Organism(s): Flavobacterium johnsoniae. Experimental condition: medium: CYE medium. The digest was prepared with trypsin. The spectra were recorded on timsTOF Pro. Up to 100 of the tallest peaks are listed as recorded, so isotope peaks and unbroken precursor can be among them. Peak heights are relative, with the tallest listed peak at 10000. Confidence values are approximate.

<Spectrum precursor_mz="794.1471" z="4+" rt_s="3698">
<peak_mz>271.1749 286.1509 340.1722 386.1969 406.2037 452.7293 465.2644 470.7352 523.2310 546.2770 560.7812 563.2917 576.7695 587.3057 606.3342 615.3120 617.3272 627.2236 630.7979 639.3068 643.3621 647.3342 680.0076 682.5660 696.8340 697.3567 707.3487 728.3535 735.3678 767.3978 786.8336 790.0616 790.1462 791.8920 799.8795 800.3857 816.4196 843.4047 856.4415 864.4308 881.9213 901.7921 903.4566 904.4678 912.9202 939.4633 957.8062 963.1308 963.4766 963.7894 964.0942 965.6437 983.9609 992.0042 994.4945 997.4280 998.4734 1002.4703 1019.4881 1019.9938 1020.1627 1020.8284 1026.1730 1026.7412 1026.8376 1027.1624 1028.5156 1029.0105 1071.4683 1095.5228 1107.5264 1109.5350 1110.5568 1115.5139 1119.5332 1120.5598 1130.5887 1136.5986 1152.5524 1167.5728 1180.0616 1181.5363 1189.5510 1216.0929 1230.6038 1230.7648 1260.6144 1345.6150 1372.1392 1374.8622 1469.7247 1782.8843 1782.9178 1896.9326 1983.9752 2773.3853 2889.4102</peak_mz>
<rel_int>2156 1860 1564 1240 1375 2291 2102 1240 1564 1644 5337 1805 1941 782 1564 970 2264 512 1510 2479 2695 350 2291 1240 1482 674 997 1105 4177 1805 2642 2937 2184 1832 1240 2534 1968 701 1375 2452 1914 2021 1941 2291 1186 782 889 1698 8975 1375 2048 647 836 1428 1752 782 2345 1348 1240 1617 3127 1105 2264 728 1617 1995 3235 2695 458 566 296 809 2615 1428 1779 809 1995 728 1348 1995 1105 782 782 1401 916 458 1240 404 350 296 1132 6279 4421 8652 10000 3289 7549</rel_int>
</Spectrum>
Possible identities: {"VWDANKELYASNALQ(+0.98)TTHNLSAQGNLGEK": "65%", "VWDANKELYASN(+0.98)ALQTTHNLSAQGNLGEK": "20%", "VWDANKELYASNALQTTHNLSAQGNLGEK selected as M+1": "10%"}
Measured neutral mass: 3172.559 Da
Peak assignments for the first candidate: b2 at 286.1509 | y6 at 617.3272 | b11-NH3 2+ at 630.7979 | b11 2+ at 639.3068 | y7-NH3 at 728.3535 | y14 2+ at 735.3678 | y15 2+ at 799.8795 | y8 at 816.4196 | b7 at 843.4047 | y16 2+ at 856.4415 | y9 at 903.4566 | b8-NH3 at 939.4633 | y27 3+ at 963.4766 | y19-NH3 2+ at 983.9609 | y20-NH3 2+ at 1019.4881 | y20-NH3 2+ iso1 at 1019.9938 | y21 2+ at 1109.5350 | b9 at 1119.5332 | y11 at 1130.5887 | y23 2+ at 1230.6038 | b11-NH3 at 1260.6144 | y14 at 1469.7247 | y17 at 1782.8843 | y18 at 1896.9326 | y19 at 1983.9752 | y26 at 2773.3853